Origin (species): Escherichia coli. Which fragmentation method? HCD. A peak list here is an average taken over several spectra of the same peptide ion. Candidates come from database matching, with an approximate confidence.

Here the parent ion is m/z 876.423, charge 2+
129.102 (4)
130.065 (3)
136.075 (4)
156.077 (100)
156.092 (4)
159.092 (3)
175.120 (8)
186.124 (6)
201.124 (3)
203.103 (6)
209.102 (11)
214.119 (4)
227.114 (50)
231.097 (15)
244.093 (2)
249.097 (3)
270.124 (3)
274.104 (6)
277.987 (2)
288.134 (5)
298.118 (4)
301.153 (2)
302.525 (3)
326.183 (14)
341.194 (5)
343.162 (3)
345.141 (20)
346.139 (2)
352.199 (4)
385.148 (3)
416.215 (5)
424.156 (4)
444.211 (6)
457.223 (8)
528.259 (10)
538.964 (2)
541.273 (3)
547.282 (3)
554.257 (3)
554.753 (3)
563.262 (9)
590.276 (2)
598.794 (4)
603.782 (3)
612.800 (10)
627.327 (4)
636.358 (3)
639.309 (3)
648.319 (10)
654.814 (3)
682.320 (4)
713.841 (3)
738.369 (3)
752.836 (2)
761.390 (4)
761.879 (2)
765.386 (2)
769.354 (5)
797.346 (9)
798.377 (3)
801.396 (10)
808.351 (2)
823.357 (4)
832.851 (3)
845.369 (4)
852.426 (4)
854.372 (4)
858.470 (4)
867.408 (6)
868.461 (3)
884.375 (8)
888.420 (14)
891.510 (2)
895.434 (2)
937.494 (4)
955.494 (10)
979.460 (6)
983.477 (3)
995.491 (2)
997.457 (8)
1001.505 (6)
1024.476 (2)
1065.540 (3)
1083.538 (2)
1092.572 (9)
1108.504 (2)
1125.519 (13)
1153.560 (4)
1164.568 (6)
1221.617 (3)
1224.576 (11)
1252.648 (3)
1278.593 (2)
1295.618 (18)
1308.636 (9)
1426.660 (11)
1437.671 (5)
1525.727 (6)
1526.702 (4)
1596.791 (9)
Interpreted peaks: 156.077 y1, 227.114 y2, 326.183 y3, 457.223 y4, 528.259 y5, 627.327 y6, 868.461 y8, 955.494 y9, 1092.572 y10, 1221.617 y11, 1308.636 y12, 654.814 y12(2+), 761.390 y14(2+), 231.097 b2, 345.141 b3, 444.211 b4, 797.346 b7, 884.375 b8, 997.457 b9, 1125.519 b10, 563.262 b10(2+), 1224.576 b11, 612.800 b11(2+), 1295.618 b12, 648.319 b12(2+), 1426.660 b13, 713.841 b13(2+), 1525.727 b14, 1596.791 b15, 209.102 y2-H2O, 738.369 y7-NH3, 937.494 y9-H2O, 979.460 b9-H2O, 1108.504 b10-NH3, 554.257 b10-H2O(2+), 554.753 b10-NH3(2+), 603.782 b11-H2O(2+), 1278.593 b12-NH3, 639.309 b12-H2O(2+), 203.103 a2, 416.215 a4, 769.354 a7, 867.408 precursor-H2O(2+), 186.124 int NV-CO, 201.124 int SL, 214.119 int NV, 244.093 int EN, 301.153 int NVS, 343.162 int ENV, 346.139 b3 M+1, 761.879 y14(2+) M+1
Proposed peptide: TENVSEHSLQVAMVAH (prob. 99%)
Elemental formula: C73H118N22O26S
Protein match: 5'-deoxynucleotidase YfbR (yfbR, P76491)
Organism: Escherichia coli
Order taken from the database: T1-E2